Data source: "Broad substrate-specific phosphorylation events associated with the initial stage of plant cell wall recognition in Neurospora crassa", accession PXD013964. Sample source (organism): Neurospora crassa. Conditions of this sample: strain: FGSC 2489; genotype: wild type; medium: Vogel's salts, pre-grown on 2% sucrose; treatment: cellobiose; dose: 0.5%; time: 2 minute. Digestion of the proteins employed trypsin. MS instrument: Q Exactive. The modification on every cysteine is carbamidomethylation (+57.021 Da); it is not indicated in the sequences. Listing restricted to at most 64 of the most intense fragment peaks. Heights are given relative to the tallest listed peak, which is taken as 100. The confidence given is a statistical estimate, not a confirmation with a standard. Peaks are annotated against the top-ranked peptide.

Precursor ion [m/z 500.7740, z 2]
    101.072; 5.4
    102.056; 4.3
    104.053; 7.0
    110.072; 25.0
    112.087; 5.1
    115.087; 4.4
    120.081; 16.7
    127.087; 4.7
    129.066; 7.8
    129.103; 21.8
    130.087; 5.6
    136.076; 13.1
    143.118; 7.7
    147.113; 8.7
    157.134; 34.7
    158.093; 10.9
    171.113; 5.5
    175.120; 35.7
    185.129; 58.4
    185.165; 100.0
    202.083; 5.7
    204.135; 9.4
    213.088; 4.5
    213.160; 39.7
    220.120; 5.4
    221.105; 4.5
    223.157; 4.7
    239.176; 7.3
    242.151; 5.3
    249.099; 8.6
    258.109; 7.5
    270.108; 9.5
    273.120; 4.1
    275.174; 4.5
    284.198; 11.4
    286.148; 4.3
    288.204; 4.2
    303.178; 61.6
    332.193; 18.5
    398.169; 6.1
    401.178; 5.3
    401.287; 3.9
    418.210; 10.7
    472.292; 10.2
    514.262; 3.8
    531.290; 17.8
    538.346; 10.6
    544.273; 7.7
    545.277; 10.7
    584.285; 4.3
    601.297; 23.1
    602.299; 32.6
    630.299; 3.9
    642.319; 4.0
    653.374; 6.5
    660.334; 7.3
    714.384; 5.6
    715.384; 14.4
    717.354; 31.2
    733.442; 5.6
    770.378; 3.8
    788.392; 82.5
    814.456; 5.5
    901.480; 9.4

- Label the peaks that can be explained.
  175.120 is y1 +R; 303.178 is y3 +GA; 418.210 is y4 +D; 531.290 is y5 +L; 660.334 is y6 +E; 717.354 is y7 +G; 788.392 is y8 +A; 901.480 is y9 +L; 213.160 is b2 +VL; 284.198 is b3 +A; 158.093 is y1-NH3; 286.148 is y3-NH3; 401.178 is y4-NH3; 514.262 is y5-NH3; 642.319 is y6-H2O; 770.378 is y8-H2O; 185.165 is a2; 101.072 is int AG-CO; 129.066 is int AG; 157.134 is int LA-CO; 185.129 is int LA; 242.151 is int LAG; 258.109 is int AGE; 102.056 is imm(E); 112.087 is imm(R-NH3)

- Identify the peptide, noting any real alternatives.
  1) VLAGELDGAR: 0.99

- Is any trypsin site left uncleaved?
  None.

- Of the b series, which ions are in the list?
  b2 and b3.

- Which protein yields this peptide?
  Signal recognition particle subunit SRP68 (NCU10927, A7UWE1), residues 358 to 367.

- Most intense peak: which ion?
  m/z 185.165 is due to a2, that is, the first 2 residues (VL), charge 1+, minus CO.